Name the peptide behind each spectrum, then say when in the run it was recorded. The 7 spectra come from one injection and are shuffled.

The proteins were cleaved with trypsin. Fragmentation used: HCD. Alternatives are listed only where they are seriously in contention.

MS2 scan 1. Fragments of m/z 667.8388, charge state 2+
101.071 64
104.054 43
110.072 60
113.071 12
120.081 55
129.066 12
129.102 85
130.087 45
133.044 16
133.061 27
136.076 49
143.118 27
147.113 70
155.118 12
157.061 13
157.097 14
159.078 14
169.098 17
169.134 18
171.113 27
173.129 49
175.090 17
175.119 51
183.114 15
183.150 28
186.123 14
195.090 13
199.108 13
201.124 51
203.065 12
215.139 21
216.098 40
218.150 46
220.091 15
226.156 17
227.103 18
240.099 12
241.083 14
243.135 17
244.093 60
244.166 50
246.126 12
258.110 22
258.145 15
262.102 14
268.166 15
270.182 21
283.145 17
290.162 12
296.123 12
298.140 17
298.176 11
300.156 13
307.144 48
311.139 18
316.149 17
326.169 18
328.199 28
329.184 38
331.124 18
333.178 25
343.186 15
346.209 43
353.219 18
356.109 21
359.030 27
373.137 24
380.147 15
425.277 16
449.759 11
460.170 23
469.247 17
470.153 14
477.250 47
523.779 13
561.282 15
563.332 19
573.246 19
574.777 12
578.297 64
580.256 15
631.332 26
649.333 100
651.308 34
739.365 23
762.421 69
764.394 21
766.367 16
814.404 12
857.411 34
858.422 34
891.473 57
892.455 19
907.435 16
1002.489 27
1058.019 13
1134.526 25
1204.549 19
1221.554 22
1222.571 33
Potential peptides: {"LSDQELATMQAK": "99%"}
Peak annotations: {"y(6)": 649.333, "y(1)-H2O": 129.102, "y(1)": 147.113, "y(7)": 762.421, "y(5)": 578.297, "Q immonium": 101.071, "y(8)": 891.473, "b(2)": 201.124, "a(2)": 173.129, "y(4)": 477.250, "y(2)": 218.150, "y(1)-NH3": 130.087, "y(3)": 346.209, "M immonium": 104.054, "y(3)-NH3": 329.184, "b(8)": 858.422, "y(3)-H2O": 328.199, "y(9)-NH3": 1002.489, "y(6)-H2O": 631.332, "internal DQE": 373.137, "b(7)-H2O": 739.365, "internal SDQE": 460.170, "b(5)": 573.246, "y(11)-NH3": 1204.549, "internal SDQ": 331.124, "b(3)": 316.149, "b(3)-H2O": 298.140, "b(2)-H2O": 183.114}
Eluted at 29.8 min

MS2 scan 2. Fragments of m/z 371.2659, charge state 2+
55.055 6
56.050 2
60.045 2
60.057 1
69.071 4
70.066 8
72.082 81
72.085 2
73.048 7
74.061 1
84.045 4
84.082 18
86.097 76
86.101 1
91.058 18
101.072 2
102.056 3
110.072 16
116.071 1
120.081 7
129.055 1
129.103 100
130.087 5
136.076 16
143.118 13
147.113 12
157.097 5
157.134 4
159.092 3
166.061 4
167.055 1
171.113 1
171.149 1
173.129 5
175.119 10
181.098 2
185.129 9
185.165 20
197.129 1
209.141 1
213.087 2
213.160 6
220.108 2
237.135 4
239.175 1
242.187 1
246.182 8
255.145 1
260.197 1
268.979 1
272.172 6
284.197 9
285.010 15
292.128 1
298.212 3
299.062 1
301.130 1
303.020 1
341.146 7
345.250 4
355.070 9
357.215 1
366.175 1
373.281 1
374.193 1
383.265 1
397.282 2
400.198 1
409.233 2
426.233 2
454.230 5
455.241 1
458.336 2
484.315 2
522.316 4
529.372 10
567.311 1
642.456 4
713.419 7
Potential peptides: {"VLAIVVK": "99%"}
Peak annotations: {"y(1)-H2O": 129.103, "V immonium": 72.082, "L/I immonium": 86.097, "a(2)": 185.165, "K-NH3 immonium": 84.082, "y(1)": 147.113, "y(5)": 529.372, "b(3)": 284.197, "y(2)": 246.182, "b(2)": 213.160, "y(1)-NH3": 130.087, "y(3)": 345.250, "y(6)": 642.456, "internal LAI": 298.212, "b(4)": 397.282, "y(4)": 458.336, "internal AIVV": 383.265}
Eluted at 30.1 min

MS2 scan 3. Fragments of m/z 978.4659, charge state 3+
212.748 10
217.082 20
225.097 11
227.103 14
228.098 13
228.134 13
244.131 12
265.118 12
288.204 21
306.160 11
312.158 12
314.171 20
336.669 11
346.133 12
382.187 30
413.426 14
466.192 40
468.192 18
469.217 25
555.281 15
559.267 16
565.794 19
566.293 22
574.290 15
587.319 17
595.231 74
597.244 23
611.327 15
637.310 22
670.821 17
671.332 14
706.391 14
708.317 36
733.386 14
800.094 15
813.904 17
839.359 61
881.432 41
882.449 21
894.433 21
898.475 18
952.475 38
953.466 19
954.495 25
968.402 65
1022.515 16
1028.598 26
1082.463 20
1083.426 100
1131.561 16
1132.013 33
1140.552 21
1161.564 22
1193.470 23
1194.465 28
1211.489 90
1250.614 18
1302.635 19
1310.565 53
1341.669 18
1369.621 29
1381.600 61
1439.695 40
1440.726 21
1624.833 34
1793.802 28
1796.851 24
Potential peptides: {"VVDTSGIPFHSPAMLAVQDEMIEC(+57.02)MR": "99%"}
Peak annotations: {"y(8)": 1083.426, "y(9)": 1211.489, "y(4)": 595.231, "y(7)": 968.402, "y(11)": 1381.600, "y(6)": 839.359, "y(10)": 1310.565, "y(3)": 466.192, "b(14)": 1439.695, "y(5)": 708.317, "internal PFH": 382.187, "y(15)": 1793.802, "y(9)-NH3": 1194.465, "internal PFHS": 469.217, "y(9)-H2O²⁺": 597.244, "y(9)-H2O": 1193.470, "internal PFHSPA": 637.310, "b(22)-NH3²⁺": 1161.564, "b(11)": 1140.552, "internal DT": 217.082, "b(3)": 314.171, "b(9)-H2O": 898.475, "b(6)": 559.267, "internal VQ": 228.134, "y(2)": 306.160, "internal HS": 225.097}
Eluted at 74.5 min

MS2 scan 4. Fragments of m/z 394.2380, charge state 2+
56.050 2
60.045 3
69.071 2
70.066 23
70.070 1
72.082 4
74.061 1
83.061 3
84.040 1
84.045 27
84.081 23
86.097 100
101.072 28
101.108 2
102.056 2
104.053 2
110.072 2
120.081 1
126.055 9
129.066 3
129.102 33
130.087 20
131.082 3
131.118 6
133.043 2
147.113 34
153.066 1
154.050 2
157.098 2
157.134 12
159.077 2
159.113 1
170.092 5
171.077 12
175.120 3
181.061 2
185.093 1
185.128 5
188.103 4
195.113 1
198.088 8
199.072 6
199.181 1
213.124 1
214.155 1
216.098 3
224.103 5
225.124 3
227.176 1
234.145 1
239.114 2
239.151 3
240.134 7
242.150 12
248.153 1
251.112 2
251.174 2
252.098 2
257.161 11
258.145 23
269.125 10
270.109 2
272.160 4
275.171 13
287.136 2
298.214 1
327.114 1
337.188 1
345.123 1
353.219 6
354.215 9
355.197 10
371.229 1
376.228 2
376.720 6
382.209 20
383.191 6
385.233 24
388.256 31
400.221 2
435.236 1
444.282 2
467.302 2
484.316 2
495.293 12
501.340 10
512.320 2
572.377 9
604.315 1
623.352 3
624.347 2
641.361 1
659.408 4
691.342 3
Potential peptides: {"QSAILQK": "99%"}
Peak annotations: {"L/I immonium": 86.097, "y(1)": 147.113, "y(1)-H2O": 129.102, "y(3)": 388.256, "a(1)": 101.072, "Q-NH3 immonium": 84.045, "precursor-H2O²⁺": 385.233, "y(2)-NH3": 258.145, "K-NH3 immonium": 84.081, "y(1)-NH3": 130.087, "b(4)-H2O": 382.209, "y(2)": 275.171, "internal AI-CO": 157.134, "internal LQ": 242.150, "b(5)-H2O": 495.293, "y(2)-H2O": 257.161, "y(4)": 501.340, "b(3)-H2O": 269.125, "y(5)": 572.377, "b(2)-H2O": 198.088, "b(4)-NH3": 383.191, "b(2)-NH3": 199.072, "internal AI": 185.128, "a(2)": 188.103, "internal SAI": 272.160, "y(6)": 659.408, "b(2)": 216.098, "b(6)-H2O": 623.352, "internal SA-CO": 131.082, "S immonium": 60.045, "b(3)": 287.136, "K immonium": 101.108, "internal SA": 159.077, "y(4)²⁺": 251.174, "b(3)-NH3": 270.109, "b(4)": 400.221, "y(4)-NH3": 484.316, "internal IL-CO": 199.181, "internal IL": 227.176, "y(3)-NH3": 371.229, "internal AIL": 298.214, "internal LQ-CO": 214.155, "b(6)": 641.361}
Eluted at 11.4 min

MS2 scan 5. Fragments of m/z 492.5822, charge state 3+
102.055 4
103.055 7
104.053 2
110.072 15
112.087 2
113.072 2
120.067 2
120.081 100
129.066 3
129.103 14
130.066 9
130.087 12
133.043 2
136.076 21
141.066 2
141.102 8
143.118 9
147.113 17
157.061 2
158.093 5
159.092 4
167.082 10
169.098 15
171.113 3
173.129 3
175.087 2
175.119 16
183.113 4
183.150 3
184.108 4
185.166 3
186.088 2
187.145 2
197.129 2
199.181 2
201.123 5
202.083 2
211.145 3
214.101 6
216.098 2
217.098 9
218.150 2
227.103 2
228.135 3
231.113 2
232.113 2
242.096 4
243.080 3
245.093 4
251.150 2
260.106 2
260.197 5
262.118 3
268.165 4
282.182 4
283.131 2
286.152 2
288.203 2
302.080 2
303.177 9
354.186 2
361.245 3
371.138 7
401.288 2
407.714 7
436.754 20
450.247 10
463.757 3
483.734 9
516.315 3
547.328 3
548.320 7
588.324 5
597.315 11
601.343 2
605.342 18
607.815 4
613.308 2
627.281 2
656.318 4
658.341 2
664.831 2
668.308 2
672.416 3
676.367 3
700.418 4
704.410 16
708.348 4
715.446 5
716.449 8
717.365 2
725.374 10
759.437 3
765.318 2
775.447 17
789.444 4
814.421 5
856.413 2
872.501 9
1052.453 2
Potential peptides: {"FNSSNHLEWTIK": "99%"}
Peak annotations: {"F immonium": 120.081, "y(1)": 147.113, "H immonium": 110.072, "y(1)-H2O": 129.103, "y(1)-NH3": 130.087, "y(2)": 260.197, "W immonium": 159.092, "b(11)-H2O²⁺": 656.318, "E immonium": 102.055, "b(2)-NH3": 245.093, "y(10)²⁺": 607.815, "y(6)": 789.444, "y(4)": 547.328, "y(3)": 361.245, "y(7)²⁺": 463.757, "y(5)": 676.367, "b(2)": 262.118, "y(11)²⁺": 664.831}
Eluted at 37.7 min

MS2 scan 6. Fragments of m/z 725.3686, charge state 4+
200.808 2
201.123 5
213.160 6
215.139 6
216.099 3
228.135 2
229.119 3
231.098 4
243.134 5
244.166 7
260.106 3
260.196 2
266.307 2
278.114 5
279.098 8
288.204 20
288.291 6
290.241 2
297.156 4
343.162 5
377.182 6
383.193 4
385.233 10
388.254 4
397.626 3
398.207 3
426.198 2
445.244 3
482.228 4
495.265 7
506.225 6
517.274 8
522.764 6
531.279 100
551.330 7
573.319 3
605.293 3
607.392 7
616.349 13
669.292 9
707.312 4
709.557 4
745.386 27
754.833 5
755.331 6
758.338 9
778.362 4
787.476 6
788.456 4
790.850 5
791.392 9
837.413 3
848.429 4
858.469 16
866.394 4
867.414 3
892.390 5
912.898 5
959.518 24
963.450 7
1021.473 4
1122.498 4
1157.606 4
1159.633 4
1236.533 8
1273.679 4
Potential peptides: {"YDINYVVSQTEAEINSLTIEVNDLR": "99%"}
Peak annotations: {"y(6)": 745.386, "y(8)": 959.518, "y(2)": 288.204, "y(7)": 858.469, "y(5)": 616.349, "b(5)": 669.292, "y(4)": 517.274, "b(2)": 279.098, "b(4)": 506.225, "internal NYV": 377.182, "internal DIN": 343.162, "y(10)": 1159.633, "y(11)": 1273.679}
Eluted at 11.4 min

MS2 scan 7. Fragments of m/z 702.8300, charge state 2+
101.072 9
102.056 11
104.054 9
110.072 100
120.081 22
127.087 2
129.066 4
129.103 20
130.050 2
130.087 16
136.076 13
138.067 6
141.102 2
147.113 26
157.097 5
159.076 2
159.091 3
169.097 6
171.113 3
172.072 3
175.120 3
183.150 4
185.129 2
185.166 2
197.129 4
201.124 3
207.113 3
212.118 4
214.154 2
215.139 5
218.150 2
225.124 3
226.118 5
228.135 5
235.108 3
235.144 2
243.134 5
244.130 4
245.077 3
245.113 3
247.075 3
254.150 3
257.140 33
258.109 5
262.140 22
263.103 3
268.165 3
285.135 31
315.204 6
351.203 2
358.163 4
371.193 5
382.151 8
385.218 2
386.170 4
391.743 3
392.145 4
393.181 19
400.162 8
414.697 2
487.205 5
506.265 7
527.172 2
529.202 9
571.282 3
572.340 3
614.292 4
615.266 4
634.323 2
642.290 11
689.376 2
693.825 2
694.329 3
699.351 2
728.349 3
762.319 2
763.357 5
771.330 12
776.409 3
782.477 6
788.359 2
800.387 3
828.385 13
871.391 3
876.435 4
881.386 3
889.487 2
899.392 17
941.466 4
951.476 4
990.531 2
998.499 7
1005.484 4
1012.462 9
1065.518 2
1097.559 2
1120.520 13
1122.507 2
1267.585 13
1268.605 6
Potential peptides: {"HFDELEQIMDK": "99%"}
Peak annotations: {"H immonium": 110.072, "a(2)": 257.140, "b(2)": 285.135, "y(1)": 147.113, "y(2)": 262.140, "F immonium": 120.081, "y(1)-H2O": 129.103, "y(3)": 393.181, "b(7)": 899.392, "y(1)-NH3": 130.087, "y(9)": 1120.520, "y(10)": 1267.585, "b(6)": 771.330, "b(5)": 642.290, "E immonium": 102.056, "M immonium": 104.054, "b(4)": 529.202, "Q immonium": 101.072, "b(3)": 400.162, "b(3)-H2O": 382.151, "y(4)": 506.265, "internal DELE": 487.205, "internal LEQ": 371.193, "internal EQ": 258.109, "internal EL-CO": 215.139, "internal EL": 243.134, "y(2)-H2O": 244.130, "a(5)": 614.292, "b(6)²⁺": 386.170, "internal FDE": 392.145, "internal DEL": 358.163, "y(8)": 1005.484, "internal DE": 245.077, "internal EL-H2O": 225.124, "precursor-H2O²⁺ 13C": 694.329, "internal MD": 247.075, "a(7)": 871.391, "internal FD-CO": 235.108, "y(2)-NH3": 245.113, "b(7)-H2O": 881.386, "internal FD": 263.103, "precursor-H2O²⁺": 693.825, "y(5)": 634.323}
Eluted at 48.7 min